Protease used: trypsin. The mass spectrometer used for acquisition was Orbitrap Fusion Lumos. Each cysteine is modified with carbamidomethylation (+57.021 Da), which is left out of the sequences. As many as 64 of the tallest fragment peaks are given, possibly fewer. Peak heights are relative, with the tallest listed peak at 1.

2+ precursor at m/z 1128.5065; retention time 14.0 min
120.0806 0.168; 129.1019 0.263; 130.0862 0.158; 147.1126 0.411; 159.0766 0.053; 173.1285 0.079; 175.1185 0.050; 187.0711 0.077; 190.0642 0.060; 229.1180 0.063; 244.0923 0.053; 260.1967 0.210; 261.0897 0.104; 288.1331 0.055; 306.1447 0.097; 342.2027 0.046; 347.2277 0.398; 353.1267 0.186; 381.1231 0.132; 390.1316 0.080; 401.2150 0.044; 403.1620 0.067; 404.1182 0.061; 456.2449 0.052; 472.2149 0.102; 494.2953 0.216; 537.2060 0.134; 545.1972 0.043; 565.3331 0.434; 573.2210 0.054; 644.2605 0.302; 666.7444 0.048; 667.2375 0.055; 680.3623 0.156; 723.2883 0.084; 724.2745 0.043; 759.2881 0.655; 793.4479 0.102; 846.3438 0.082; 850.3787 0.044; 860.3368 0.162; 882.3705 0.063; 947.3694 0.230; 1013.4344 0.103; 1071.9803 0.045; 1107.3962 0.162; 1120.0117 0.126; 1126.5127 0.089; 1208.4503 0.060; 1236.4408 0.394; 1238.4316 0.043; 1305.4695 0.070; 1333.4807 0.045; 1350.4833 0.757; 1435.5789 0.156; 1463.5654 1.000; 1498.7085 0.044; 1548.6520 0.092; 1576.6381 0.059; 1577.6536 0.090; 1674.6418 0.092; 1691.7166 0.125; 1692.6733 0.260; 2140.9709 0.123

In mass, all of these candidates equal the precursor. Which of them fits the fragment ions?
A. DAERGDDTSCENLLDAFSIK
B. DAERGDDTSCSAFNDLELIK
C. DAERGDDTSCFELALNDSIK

Choose A, DAERGDDTSCENLLDAFSIK. The counts of b and y ions that match are 20 for A, 10 for B and 11 for C.

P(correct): 99%
Labelled peaks: y1 (147.1126), y2 (260.1967), y3 (347.2277), y4 (494.2953), y5 (565.3331), y6 (680.3623), y7 (793.4479), y19 (2140.9709), b2 (187.0711), b4 (472.2149), b6 (644.2605), b7 (759.2881), b8 (860.3368), b9 (947.3694), b10 (1107.3962), b11 (1236.4408), b12 (1350.4833), b13 (1463.5654), b14 (1576.6381), b15(2+) (846.3438), y1-H2O (129.1019), y1-NH3 (130.0862), b10-H2O(2+) (545.1972), b12-H2O(2+) (666.7444), b12-NH3(2+) (667.2375), b13-H2O(2+) (723.2883), b15-NH3 (1674.6418), a2 (159.0766), a11 (1208.4503), a13 (1435.5789), a14 (1548.6520), internal LD (229.1180), internal EN (244.0923), internal AFS-H2O (288.1331), internal AFS (306.1447), internal LLD (342.2027), internal NLLD (456.2449), immonium F (120.0806), b14+i (1577.6536)